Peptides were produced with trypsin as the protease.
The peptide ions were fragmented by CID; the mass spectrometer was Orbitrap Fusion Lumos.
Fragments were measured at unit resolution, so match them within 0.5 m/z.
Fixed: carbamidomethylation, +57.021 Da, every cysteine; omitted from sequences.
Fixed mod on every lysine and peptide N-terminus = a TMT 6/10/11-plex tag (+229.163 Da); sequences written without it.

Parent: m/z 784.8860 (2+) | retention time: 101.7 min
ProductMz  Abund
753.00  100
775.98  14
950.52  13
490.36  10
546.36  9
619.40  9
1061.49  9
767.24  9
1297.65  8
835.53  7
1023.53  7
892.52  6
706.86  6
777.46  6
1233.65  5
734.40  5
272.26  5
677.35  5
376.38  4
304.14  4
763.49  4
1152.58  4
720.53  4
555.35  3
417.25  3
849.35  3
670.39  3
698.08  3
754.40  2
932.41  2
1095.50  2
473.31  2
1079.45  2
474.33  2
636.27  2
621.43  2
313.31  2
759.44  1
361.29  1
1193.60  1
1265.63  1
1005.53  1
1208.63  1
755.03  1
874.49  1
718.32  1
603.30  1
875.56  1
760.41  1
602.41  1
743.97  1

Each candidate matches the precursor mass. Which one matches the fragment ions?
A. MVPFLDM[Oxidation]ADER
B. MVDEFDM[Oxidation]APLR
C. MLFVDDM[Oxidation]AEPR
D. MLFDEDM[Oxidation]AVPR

C fits best.

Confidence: 99%
Peaks accounted for:
775.98,precursor-H2O++
950.52,b6+
619.40,y5+
1297.65,b9+
835.53,b5+
734.40,y6+
272.26,y2+
720.53,b4+
849.35,y7+
932.41,b6-H2O+
621.43,b3+
361.29,b1+